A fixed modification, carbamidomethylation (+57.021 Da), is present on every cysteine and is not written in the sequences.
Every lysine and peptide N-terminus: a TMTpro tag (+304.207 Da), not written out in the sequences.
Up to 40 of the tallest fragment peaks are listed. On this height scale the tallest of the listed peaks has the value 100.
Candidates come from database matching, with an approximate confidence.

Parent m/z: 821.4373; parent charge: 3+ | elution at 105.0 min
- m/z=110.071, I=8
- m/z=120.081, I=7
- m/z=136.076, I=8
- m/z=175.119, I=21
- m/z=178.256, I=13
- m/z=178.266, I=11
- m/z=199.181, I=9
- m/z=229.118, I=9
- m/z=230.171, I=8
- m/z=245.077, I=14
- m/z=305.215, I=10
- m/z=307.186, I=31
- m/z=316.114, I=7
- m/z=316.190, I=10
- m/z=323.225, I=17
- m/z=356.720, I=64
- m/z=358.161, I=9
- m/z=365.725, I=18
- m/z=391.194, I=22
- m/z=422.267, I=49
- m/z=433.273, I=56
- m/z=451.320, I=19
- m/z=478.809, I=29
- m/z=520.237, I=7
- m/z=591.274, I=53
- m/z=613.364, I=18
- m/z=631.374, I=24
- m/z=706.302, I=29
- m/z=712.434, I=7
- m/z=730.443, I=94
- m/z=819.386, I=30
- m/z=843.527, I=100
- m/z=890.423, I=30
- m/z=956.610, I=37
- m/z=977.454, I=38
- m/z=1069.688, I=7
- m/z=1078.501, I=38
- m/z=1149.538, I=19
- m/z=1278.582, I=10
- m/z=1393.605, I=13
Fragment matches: 175.119 [y1], 229.118 [internal-LD], 245.077 [internal-DE], 305.215 [cleaved tag], 316.114 [internal-DEA], 358.161 [internal-LDE], 391.194 [y3], 433.273 [b1], 520.237 [y4], 591.274 [y5], 613.364 [b3-H2O], 631.374 [b3], 706.302 [y6], 712.434 [b4-H2O], 730.443 [b4], 819.386 [y7], 843.527 [b5], 890.423 [y8], 956.610 [b6], 977.454 [y9], 1069.688 [b7], 1078.501 [y10], 1149.538 [y11], 1278.582 [y12], 1393.605 [y13]
Top hit: QPTVLILDEATSALDAESER 99%
Precursor mass error: +1.1 ppm
Explained intensity: 70%
Bonds covered: 17 of 19
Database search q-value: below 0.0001
Observed mass: 2461.290 Da
Order taken from the database: P2-T3, S18-E19

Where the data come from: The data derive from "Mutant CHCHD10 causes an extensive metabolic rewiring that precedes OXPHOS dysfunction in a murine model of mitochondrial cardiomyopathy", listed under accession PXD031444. Source organism: Mus musculus. Sample conditions: material: heart. For digestion, trypsin was used. The peptide ions were fragmented by HCD; the mass spectrometer was Orbitrap Fusion Lumos.